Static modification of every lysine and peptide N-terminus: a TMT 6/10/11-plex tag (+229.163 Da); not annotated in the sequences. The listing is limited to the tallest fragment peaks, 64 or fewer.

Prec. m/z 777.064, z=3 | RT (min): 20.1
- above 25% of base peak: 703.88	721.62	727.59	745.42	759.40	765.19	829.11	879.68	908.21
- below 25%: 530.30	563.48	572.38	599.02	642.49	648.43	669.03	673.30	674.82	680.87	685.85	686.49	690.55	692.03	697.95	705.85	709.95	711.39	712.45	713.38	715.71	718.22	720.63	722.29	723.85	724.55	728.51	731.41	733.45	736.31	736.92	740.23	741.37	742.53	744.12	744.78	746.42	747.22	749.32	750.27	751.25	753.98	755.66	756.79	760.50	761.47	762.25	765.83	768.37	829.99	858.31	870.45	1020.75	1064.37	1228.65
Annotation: b8(2+) at 563.48; y6 at 572.38; b9(2+) at 599.02; b10(2+) at 642.49; y7 at 673.30; b11(2+) at 685.85; b4 or b12-H2O(2+) at 727.59; b12(2+) at 736.31; b13(2+) at 765.19; b14(2+) at 829.11; y9 at 858.31; b15(2+) at 879.68; b16(2+) at 908.21; b18(2+) at 1020.75; b19(2+) at 1064.37
Top hit: M[Oxidation]PPRTPAEASSTGQTGPQSAL
Probability: 99%
Mods: oxidation on M1 | Chemical formula: C94[13C]4H162N27[15N]O35S | Monoisotopic mass: 2328.1583 Da | Cleavages seen: 11 of 20 | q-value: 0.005 | Source protein: Small ribosomal subunit protein mS40 (MRPS18B, Q9Y676) | Protein positions: 238-258 | Taxon: Homo sapiens

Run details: Origin (species): Homo sapiens. The digesting enzyme was trypsin. Setup: Orbitrap Fusion Lumos, CID. Fragments were measured at unit resolution, so match them within 0.5 m/z.